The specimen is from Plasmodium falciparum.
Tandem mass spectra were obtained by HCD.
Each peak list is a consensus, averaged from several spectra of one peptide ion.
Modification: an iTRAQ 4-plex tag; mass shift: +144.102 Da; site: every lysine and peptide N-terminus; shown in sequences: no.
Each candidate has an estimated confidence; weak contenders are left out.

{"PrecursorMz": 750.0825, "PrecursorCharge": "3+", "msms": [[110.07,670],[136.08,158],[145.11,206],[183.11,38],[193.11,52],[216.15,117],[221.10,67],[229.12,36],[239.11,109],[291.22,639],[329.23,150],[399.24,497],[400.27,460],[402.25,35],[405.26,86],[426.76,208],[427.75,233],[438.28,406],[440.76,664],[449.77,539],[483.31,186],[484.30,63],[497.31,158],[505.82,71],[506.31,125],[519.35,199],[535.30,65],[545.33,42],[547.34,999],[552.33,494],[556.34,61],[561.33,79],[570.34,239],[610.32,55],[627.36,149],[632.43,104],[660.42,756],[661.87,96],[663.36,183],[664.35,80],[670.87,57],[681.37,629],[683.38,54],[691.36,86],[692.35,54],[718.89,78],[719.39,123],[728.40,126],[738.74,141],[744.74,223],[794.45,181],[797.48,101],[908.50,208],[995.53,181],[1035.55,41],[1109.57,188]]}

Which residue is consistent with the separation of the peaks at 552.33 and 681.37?
Observed difference: 129.04. Matching residue: glutamate (E). Residue mass: 129.04.

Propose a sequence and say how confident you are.
ALAFLHTLQNSNIENFK (near certain, 99%)

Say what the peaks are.
291.22 (y_1), 438.28 (y_2), 552.33 (y_3), 681.37 (y_4), 794.45 (y_5), 908.50 (y_6), 995.53 (y_7), 1109.57 (y_8), 216.15 (b_1), 329.23 (b_2), 400.27 (b_3), 547.34 (b_4), 660.42 (b_5), 797.48 (b_6), 399.24 (b_6++), 449.77 (b_7++), 506.31 (b_8++), 570.34 (b_9++), 627.36 (b_10++), 670.87 (b_11++), 535.30 (y_3-NH3), 663.36 (y_4-H2O), 610.32 (y_9-H2O++), 440.76 (b_7-H2O++), 497.31 (b_8-H2O++), 561.33 (b_9-H2O++), 661.87 (b_11-H2O++), 718.89 (b_12-H2O++), 719.39 (b_12-NH3++), 519.35 (a_4), 632.43 (a_5), 221.10 (int HT-H2O), 239.11 (int HT), 110.07 (Imm-H), 145.11 (cleaved tag), 664.35 (y_4-H2O isotope)

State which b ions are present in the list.
b1, b2, b3, b4, b5, b6, b7, b8, b9, b10 and b11.

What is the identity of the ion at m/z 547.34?
Identity of m/z 547.34: b_4 - the first 4 residues (ALAF), charge 1+.

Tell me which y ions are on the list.
y1, y2, y3, y4, y5, y6, y7 and y8.